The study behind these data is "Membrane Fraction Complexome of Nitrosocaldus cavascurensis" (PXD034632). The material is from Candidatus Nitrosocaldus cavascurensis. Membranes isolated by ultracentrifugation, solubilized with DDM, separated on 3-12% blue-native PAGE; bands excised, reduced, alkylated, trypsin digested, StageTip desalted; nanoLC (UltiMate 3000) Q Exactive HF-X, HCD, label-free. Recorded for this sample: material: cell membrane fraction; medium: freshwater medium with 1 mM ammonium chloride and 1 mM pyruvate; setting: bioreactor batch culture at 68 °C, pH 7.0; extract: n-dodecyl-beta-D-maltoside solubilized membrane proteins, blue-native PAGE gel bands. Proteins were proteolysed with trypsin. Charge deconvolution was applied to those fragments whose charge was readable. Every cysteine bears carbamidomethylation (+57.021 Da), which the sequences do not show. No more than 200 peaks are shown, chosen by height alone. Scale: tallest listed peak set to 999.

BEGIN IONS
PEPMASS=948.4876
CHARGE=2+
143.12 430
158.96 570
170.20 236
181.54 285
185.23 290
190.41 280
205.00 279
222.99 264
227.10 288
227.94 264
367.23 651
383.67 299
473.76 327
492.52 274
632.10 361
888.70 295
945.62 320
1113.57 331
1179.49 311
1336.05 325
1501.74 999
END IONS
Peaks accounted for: {"1501.74": "y13"}
Assignment: (-17.03)-QLGIPEFACTQHSILAK [60%]